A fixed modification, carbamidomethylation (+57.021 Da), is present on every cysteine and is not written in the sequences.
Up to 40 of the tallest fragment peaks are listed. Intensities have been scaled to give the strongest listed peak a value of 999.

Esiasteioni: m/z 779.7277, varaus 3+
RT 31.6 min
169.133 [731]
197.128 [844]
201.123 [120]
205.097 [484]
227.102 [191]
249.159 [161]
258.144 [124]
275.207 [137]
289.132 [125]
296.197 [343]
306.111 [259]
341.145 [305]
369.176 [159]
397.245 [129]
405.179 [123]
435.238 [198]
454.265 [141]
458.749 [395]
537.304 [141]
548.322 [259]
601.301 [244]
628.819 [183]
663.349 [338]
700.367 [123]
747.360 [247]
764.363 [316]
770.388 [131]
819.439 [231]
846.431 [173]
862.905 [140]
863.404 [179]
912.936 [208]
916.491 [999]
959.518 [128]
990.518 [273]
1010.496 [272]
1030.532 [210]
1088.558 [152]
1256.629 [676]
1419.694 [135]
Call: FGIPVVTGM(ox)YPENPGVDLCKK
Confidence: 99%
Could also be: none
Modified residues: oxidation on M9 | Elemental formula: C105H165N25O31S2 | Theoretical neutral mass: 2336.1545 Da | Precursor mass error: +2.9 ppm | Share of listed intensity explained: 81% | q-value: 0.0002 | Taxon: Coprothermobacter proteolyticus | Neutral mass: 2336.161 Da
Marked peaks: int(PV-CO) (169.13); int(PV) (197.13); int(VT) (201.12); b2 (205.10); int(PE) (227.10); int(VTG) (258.14); y2 (275.21); int(CK) (289.13); int(PVV) (296.20); int(TGM(ox)) (306.11); int(PEN) (341.15); int(PGVD) (369.18); int(PVVT) (397.25); int(VTGM(ox)) (405.18); y3 (435.24); int(PVVTG) (454.27); y8++ (458.75); y4 (548.32); int(PVVTGM(ox)) (601.30); y11++ (628.82); y5 (663.35); y7 (819.44); y15++ (862.91); y15++ isotope (863.40); y8 (916.49); y18++ (1010.50); y9 (1030.53); y11 (1256.63); y12 (1419.69)

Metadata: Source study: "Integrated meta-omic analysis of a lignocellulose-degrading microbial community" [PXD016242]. For digestion, trypsin was used. The fragmentation method was HCD, and the measurements were made on Q Exactive.